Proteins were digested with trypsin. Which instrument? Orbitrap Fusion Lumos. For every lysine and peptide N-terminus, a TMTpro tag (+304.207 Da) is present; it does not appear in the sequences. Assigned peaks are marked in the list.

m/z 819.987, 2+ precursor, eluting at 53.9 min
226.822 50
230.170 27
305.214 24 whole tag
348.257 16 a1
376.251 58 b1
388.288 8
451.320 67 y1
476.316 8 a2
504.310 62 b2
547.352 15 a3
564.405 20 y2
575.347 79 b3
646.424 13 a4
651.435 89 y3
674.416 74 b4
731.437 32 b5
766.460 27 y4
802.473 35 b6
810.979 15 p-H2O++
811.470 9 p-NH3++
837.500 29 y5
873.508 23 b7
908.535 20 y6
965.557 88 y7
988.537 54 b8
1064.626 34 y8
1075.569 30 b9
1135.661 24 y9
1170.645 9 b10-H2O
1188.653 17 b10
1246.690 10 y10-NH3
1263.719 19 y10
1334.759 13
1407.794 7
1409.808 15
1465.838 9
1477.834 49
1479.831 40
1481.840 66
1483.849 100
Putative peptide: AQAVGAADSLK
Confidence: 99%
PTMs: only the fixed ones | Chemical formula: C59[13C]14H125N15[15N]4O22 | Intensity explained: 72% | Bond coverage: 10 of 10 | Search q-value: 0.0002 | Measured neutral mass: 1637.959 Da | Residues whose order the peaks leave open: none